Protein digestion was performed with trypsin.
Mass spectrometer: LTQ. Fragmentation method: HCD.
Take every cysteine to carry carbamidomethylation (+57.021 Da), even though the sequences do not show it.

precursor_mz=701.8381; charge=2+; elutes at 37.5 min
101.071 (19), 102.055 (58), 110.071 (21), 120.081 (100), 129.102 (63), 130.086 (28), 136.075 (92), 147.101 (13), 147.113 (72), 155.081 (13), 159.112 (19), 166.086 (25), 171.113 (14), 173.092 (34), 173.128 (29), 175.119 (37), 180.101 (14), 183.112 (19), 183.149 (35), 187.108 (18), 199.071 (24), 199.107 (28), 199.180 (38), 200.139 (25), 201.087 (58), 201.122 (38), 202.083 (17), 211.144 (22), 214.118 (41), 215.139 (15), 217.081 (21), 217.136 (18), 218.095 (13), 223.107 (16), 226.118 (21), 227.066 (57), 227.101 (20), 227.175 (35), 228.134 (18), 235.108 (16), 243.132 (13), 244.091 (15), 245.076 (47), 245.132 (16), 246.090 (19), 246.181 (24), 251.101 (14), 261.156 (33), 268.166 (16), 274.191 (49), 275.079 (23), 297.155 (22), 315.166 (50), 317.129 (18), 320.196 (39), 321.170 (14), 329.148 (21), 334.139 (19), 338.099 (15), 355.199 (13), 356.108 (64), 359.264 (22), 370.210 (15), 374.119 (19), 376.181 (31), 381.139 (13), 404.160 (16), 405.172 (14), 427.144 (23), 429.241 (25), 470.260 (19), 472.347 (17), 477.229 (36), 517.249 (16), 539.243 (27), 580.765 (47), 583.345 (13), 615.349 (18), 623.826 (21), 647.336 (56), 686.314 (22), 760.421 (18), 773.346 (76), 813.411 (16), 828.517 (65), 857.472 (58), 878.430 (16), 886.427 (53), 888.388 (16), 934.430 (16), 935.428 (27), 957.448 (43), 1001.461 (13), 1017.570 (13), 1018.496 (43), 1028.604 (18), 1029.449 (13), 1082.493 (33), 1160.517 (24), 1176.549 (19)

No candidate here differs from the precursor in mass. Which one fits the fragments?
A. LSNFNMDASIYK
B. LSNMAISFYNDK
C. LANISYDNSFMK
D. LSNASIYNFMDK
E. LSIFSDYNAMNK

Chosen: B (LSNMAISFYNDK). Number of matched b and y ions: 3 for A, 9 for B, 1 for C, 3 for D and 3 for E.

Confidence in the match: 99%
Explained peaks:
imm. F: 120.081
y1-H2O: 129.102
y1-NH3: 130.086
imm. Y: 136.075
y1: 147.113
a2: 173.128
b2-H2O: 183.112
b2: 201.122
b3-H2O: 297.155
b3: 315.166
internal-NMA: 317.129
y3: 376.181
internal-SNMA: 404.160
b5: 517.249
y4: 539.243
y5: 686.314
y6: 773.346
y7: 886.427
Likely also present: VSGSEHGFSLNEPLGISENK, charge 3, m/z 701.01; its peaks: b2 187.108, y2 261.156, y4 477.229, y6 647.336, y7 760.421, y8 857.472, b9 888.388, b10 1001.461